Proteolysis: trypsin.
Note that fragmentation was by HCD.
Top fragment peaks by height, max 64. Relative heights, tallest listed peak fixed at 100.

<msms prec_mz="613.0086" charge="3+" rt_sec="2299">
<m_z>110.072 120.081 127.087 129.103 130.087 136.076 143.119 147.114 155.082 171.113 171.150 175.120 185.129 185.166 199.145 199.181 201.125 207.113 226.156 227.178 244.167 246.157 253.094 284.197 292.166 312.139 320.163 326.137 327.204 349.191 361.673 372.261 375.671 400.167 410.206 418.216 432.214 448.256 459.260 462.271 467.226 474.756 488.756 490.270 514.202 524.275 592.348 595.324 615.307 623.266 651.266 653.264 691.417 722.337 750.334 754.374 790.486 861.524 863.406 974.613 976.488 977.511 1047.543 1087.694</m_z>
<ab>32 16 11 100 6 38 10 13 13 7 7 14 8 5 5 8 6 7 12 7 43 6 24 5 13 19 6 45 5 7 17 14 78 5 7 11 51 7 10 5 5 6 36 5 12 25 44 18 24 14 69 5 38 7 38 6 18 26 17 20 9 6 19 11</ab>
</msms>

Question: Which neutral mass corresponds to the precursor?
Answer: A neutral mass of 1836.004 Da follows from (m/z − 1.00728) × 3.

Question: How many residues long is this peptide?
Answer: The peptide is 16 residues long.

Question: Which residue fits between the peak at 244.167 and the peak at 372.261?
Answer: The spacing of 128.094 matches lysine (K), whose residue mass is 128.095.

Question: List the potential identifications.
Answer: DHFNHVILAVVGYKPK, almost certain

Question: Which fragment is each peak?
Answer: H immonium (110.072), F immonium (120.081), y1-H2O+ (129.103), y1-NH3+ (130.087), Y immonium (136.076), int. AV-CO (143.119), y1+ (147.114), int. AV (171.113), int. VV-CO (171.150), int. LA (185.129), int. VV (199.145), int. IL-CO (199.181), y2-H2O+ (226.156), int. IL (227.178), y2+ (244.167), b2+ (253.094), int. LAV (284.197), int. YK (292.166), int. VGY (320.163), b5++ (326.137), int. AVVG (327.204), int. GYK (349.191), y3+ (372.261), b6++ (375.671), b3+ (400.167), b7++ (432.214), int. VGYK (448.256), b8++ (488.756), b4+ (514.202), b9++ (524.275), y5+ (592.348), b5+ (651.266), y6+ (691.417), a6+ (722.337), b6+ (750.334), y7+ (790.486), y8+ (861.524), y9+ (974.613), b9+ (1047.543), y10+ (1087.694)

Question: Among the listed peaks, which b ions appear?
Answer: b2, b3, b4, b5, b6, b7, b8 and b9.